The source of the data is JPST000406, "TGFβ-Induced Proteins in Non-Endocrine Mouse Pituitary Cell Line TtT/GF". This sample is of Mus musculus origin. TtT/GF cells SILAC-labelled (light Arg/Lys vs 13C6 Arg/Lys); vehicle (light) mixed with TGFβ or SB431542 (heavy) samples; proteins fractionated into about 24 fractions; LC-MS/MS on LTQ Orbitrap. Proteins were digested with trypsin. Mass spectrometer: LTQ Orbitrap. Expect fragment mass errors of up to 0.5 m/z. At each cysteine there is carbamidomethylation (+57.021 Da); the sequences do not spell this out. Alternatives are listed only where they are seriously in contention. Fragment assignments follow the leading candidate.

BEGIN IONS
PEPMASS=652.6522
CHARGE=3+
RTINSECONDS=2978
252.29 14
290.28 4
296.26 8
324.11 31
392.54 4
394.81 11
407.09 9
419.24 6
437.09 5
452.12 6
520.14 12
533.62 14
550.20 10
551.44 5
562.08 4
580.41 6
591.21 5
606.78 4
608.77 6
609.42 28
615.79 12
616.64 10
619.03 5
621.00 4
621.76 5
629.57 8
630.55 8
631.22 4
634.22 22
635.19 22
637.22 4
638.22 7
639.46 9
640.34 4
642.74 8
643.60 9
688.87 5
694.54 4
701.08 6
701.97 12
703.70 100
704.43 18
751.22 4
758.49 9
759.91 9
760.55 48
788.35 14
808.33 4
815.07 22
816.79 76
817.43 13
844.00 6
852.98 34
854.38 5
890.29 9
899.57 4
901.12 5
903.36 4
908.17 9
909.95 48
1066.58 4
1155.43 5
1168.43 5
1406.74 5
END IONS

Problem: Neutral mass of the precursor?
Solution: 1954.935 Da. Working: subtract the proton mass 1.00728 from the m/z, then multiply by 3.

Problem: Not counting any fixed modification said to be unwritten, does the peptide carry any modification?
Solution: Reportable modification: yes; a heavy SILAC label on R16.

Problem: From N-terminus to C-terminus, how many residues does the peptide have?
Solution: Peptide length = 16 residues.

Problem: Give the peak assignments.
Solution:
m/z 252.29: y2+
m/z 324.11: b2+
m/z 394.81: y7++ or y10+++
m/z 419.24: b3-H2O+
m/z 437.09: b3+
m/z 533.62: y9++
m/z 550.20: b4+
m/z 580.41: y5+
m/z 591.21: y10++
m/z 634.22: y6-NH3+
m/z 688.87: b11++
m/z 703.70: y12++
m/z 758.49: b6-NH3+
m/z 760.55: y13++
m/z 788.35: y7+ or b13++
m/z 816.79: y14++
m/z 844.00: b14-H2O++
m/z 852.98: b14++
m/z 890.29: b7+
m/z 903.36: y8+
m/z 909.95: y15++
m/z 1066.58: y9+
m/z 1168.43: b9+
m/z 1406.74: y12+

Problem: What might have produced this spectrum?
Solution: HWILPQDYDHAQAEAR[Label:13C(6)] 0.99

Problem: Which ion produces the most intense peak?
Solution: Ion: y12++. m/z: 703.70. Corresponds to the last 12 residues (PQDYDHAQAEAR), charge 2+.

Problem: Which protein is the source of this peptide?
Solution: Reticulocalbin-1 (Rcn1, Q05186), residues 265 to 280.

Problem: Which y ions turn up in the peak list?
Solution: y2, y5, y8, y9, y10, y12, y13, y14 and y15.